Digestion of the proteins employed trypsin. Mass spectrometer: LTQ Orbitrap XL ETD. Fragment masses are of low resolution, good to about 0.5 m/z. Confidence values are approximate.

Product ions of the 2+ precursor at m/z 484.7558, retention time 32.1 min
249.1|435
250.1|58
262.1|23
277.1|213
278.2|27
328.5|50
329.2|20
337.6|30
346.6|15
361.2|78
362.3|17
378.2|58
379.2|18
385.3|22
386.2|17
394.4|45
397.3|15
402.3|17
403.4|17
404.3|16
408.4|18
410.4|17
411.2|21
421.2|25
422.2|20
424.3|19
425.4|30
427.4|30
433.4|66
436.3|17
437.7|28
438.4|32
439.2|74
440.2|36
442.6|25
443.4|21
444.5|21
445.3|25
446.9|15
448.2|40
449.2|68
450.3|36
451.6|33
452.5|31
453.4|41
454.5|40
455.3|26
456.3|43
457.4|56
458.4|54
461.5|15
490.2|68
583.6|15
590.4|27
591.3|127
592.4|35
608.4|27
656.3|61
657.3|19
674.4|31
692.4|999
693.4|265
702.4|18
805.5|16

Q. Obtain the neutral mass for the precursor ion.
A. Mass (neutral) 967.497 Da, computed as (m/z − 1.00728) × 2.

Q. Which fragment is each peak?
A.
249.1	a_2
262.1	y_2
277.1	b_2
361.2	y_3
362.3	y_3 iso1
378.2	b_3
379.2	b_3 iso1
490.2	y_4
591.3	y_5
592.4	y_5 iso1
608.4	b_5
674.4	y_6-H2O
692.4	y_6
693.4	y_6 iso1

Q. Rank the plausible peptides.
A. YITTEVSR
Assignment confidence: confident

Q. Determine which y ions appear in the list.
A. y2, y3, y4, y5 and y6.

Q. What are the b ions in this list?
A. b2, b3 and b5.

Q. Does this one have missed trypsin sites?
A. There are none.